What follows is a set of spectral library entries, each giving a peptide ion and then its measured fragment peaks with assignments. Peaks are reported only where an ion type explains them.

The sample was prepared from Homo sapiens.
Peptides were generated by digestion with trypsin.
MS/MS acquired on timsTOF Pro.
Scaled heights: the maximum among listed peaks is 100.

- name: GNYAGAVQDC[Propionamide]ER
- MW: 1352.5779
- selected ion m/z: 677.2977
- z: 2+
m/z (Th) | Relative | Ion
---: | ---: | ---:
335.133 | 31 | b3
349.150 | 12 | internal NYA
389.143 | 12 | b4-NH3
593.228 | 13 | y4
615.296 | 11 | b7-H2O
704.259 | 9 | y5-NH3
721.294 | 65 | y5
820.363 | 66 | y6
891.401 | 14 | y7
930.400 | 9 | y8-H2O
948.421 | 100 | y8
1019.449 | 34 | y9
Confidence in the match: very high, 99%

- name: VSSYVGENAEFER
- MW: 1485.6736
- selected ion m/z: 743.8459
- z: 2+
m/z (Th) | Relative | Ion
---: | ---: | ---:
256.128 | 9 | b3-H2O
304.163 | 3 | y2
320.124 | 6 | internal SSY-H2O
338.136 | 8 | internal SSY
409.209 | 14 | a4
419.191 | 10 | b4-H2O
437.207 | 14 | b4
451.227 | 9 | y3
508.277 | 5 | a5
518.256 | 4 | b5-H2O
525.745 | 4 | y9(2+)
536.269 | 3 | b5
580.273 | 9 | y4
607.283 | 3 | y10(2+)
651.308 | 16 | y5
734.846 | 5 | prec-H2O(2+)
765.354 | 28 | y6
894.390 | 16 | y7
934.394 | 5 | y8-NH3
951.417 | 100 | y8
1033.443 | 3 | y9-NH3
1050.486 | 35 | y9
1213.550 | 12 | y10
1300.572 | 4 | y11
1387.610 | 4 | y12
Confidence in the match: very high, 99%

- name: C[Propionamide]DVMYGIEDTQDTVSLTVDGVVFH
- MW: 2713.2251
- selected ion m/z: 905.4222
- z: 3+
m/z (Th) | Relative | Ion
---: | ---: | ---:
272.126 | 12 | internal VDG
290.083 | 24 | b2
303.148 | 23 | y2
345.144 | 9 | internal DTQ
389.153 | 62 | b3
402.216 | 30 | y3
460.169 | 13 | internal DTQD
520.194 | 22 | b4
558.308 | 59 | y5
673.333 | 65 | y6
683.255 | 34 | b5
740.276 | 12 | b6
772.400 | 40 | y7
853.358 | 51 | b7
873.449 | 100 | y8
982.403 | 22 | b8
986.536 | 21 | y9
1073.560 | 94 | y10
1172.631 | 9 | y11
1198.470 | 12 | b10
1388.708 | 9 | y13
Confidence in the match: very high, 99%